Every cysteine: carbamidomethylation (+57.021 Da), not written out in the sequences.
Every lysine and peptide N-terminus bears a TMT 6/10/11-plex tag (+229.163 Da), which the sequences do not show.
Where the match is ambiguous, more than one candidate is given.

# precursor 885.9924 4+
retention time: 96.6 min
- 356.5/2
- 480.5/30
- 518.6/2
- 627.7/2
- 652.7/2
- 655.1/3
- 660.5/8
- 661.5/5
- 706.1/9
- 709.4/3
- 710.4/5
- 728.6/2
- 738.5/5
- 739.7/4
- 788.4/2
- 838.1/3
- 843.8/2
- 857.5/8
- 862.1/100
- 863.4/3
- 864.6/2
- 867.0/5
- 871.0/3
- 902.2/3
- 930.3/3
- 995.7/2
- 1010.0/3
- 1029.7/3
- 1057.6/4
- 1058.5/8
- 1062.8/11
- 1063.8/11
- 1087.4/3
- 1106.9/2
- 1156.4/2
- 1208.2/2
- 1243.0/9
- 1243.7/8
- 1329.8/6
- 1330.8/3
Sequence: AAVGVTGNDITTPPNKEPPPS[Phospho]PEKK (fairly confident, 90%)
Mods: phosphorylation on S21; Formula: C143[13C]16H263N34[15N]4O49P; Calculated monoisotopic mass: 3539.9412 Da; Error: -0.2 ppm; Matched intensity: 27%; Bond coverage: 5 of 24; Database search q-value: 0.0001; Protein's organism: Mus musculus; Order not shown by the fragments: A1-T6, G7-T12, P14-E17, P18-S21, P22-K25
Explained peaks: {"y4++": 480.5, "y8-H3PO4++": 660.5, "y12+++": 706.1, "y8++": 709.4, "b6-H2O": 710.4, "b6": 728.6, "b17++": 1062.8, "y13++": 1106.9, "b21-H3PO4++": 1243.0}

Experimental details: The sample under study is from Mus musculus. Conditions of this sample: material: striatum; treatment: L-DOPA; extract: phosphopeptide enrichment (Fe-NTA). The protein sample was treated with trypsin for digestion. Instrument: Orbitrap Fusion, CID. The fragment scans are low resolution (about ±0.5 m/z).